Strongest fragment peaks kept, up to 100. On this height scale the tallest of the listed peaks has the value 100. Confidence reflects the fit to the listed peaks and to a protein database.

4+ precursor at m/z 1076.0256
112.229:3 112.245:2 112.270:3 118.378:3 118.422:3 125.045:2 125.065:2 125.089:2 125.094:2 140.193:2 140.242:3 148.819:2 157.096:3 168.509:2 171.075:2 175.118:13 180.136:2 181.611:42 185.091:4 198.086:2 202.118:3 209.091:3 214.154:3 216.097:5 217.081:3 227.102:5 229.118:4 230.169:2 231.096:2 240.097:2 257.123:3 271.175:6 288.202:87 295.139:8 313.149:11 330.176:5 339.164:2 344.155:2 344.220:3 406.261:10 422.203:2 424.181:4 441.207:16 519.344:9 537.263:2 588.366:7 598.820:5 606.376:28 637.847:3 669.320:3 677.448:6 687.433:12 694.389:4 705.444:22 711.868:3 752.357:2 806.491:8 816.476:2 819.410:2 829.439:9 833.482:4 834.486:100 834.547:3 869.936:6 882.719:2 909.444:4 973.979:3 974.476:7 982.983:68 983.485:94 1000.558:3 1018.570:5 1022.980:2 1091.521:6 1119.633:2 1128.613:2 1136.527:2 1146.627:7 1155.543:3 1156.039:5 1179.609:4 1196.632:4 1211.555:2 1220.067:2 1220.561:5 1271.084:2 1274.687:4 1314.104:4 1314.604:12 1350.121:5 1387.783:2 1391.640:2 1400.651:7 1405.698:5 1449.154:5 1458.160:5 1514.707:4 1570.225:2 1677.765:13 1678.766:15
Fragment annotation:
175.118	y1 +R
288.202	y2 +L
202.118	y3²⁺ +D
829.439	y7
1196.632	y10 +PNR
598.820	y10²⁺
711.868	y12²⁺ +PE
819.410	y14²⁺ +SQ
869.936	y15²⁺ +T
982.983	y17²⁺ +PE
1155.543	y20²⁺ +ETD
1220.067	y21²⁺ +E
1314.104	y23²⁺ +ST
406.261	b1 +(+304.21)-T
519.344	b2 +L
606.376	b3 +S
705.444	b4 +V
834.486	b5 +E
1018.570	b7 +PS
1146.627	b8 +Q
1274.687	b9 +Q
271.175	y2-NH3
1179.609	y10-NH3
1405.698	y12-NH3
973.979	y17-H2O²⁺
974.476	y17-NH3²⁺
1211.555	y21-NH3²⁺
1391.640	y25-NH3²⁺
1449.154	y26-NH3²⁺
588.366	b3-H2O
687.433	b4-H2O
816.476	b5-H2O
1000.558	b7-H2O
1128.613	b8-H2O
677.448	a4
806.491	a5
157.096	PS-CO internal
185.091	PS internal
198.086	SQ-H2O internal
209.091	EP-H2O internal
216.097	SQ internal
217.081	DT internal
227.102	EP internal
229.118	VE internal
231.096	TE internal
257.123	QQ internal
295.139	PSQ-H2O internal
313.149	PSQ internal
344.155	SQQ internal
441.207	PSQQ internal
669.320	PSQQLD internal
983.485	y17²⁺ 13C
1156.039	y20²⁺ 13C
1220.561	y21²⁺ 13C
1314.604	y23²⁺ 13C
Call: (+304.21)-TLSVEPSQQLDTASTEETDPETSQPEPNRPSELDLR (confident, 99%)
Modifications: a TMTpro tag on the N-terminus; Chemical formula: C173[13C]7H291N47[15N]2O72; Calculated mass: 4300.0791 Da; Precursor mass error: -1.4 ppm; Explained intensity: 77%; Backbone bonds with an ion: 20 of 35; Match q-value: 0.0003; Taxon: Homo sapiens; Precursor neutral mass: 4300.073 Da; Residues the ladder does not order: P6-S7, L10-A13, S14-T15, E17-D19, P20-E21, S23-Q24, P25-E26, P27-R29, P30-L33

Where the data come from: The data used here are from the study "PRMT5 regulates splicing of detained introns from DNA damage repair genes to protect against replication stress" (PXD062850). The analysed material came from Homo sapiens. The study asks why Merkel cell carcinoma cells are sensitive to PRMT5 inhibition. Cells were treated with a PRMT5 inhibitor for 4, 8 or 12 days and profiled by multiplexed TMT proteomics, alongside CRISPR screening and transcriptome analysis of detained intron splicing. Recorded for this sample: material: Merkel cell carcinoma cells. Proteolysis: trypsin. The instrument in this experiment was Orbitrap Eclipse; ions were fragmented by HCD.